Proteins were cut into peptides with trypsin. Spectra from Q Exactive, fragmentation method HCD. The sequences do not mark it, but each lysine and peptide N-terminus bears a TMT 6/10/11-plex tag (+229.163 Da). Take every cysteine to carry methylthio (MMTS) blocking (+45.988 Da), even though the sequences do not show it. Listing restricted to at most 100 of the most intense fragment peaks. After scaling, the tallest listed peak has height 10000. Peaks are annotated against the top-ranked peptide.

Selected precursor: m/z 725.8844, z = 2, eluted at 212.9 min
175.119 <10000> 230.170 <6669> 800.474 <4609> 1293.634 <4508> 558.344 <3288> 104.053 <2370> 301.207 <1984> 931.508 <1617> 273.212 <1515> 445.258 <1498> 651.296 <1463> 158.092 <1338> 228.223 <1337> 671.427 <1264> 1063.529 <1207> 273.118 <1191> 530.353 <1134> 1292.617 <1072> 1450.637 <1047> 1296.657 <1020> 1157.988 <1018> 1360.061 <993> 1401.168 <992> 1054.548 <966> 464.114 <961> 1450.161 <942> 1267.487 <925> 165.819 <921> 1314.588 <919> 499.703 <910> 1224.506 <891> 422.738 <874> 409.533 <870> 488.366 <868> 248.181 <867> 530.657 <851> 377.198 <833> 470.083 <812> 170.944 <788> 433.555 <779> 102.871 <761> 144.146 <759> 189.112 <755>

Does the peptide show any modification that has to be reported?
None to report.

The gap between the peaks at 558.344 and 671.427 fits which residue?
Spacing 113.083 -> leucine or isoleucine (L/I), residue mass 113.084.

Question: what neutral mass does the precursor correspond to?
In daltons, 1449.754, from (m/z − 1.00728) × 2.

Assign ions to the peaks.
175.119,y1+
230.170,cleaved tag
800.474,b6+
558.344,b4+
104.053,Imm-M
301.207,b1+
931.508,b7+
273.212,a1+
445.258,b3+
651.296,y5+
158.092,y1-NH3+
671.427,b5+
1063.529,y9+
273.118,y2-NH3+
530.353,a4+

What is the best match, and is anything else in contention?
ASGIIEMVMDR
Confidence in the match: 99%